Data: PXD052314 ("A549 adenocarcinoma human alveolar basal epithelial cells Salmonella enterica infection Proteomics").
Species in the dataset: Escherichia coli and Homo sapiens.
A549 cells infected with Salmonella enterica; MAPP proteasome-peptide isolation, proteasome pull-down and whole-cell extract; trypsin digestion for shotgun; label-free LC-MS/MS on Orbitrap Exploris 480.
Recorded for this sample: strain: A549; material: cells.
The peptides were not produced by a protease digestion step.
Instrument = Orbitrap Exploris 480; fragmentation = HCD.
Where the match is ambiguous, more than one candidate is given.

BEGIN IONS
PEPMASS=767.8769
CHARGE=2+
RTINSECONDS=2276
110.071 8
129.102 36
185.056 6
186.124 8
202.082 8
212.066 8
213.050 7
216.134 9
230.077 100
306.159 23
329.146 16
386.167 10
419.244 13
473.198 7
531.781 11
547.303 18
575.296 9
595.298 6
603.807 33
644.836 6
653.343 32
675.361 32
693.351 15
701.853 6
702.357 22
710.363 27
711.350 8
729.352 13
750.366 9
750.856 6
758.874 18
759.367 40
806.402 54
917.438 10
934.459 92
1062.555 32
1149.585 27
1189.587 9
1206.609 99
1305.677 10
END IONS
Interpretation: DNVGSKQMQQIRM - 99%
PTMs: none; Chemical formula: C61H107N21O21S2; Theoretical neutral mass: 1533.7392 Da; Precursor error: +0.0 ppm; Matched intensity: 88%; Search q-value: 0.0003; Neutral mass: 1533.739 Da; Order not shown by the fragments: none
Peaks accounted for:
b2 230.08
y10 1206.61
y7 934.46
y6 806.40
precursor-NH3++ 759.37
y10++ 603.81
y11++ 653.34
y8 1062.56
y5 675.36
y9 1149.59
y12++ 710.36
y2 306.16
precursor-H2O++ 758.87
y4 547.30
b3 329.15
b12++ 693.35
y3 419.24
b7 729.35
y8++ 531.78
y7-NH3 917.44
y11 1305.68
b4 386.17
y9++ 575.30
int. SK 216.13
y10-NH3 1189.59
a2 202.08
b2-H2O 212.07
b2-NH3 213.05
b5 473.20
y12-NH3++ 701.85
y10-NH3++ 595.30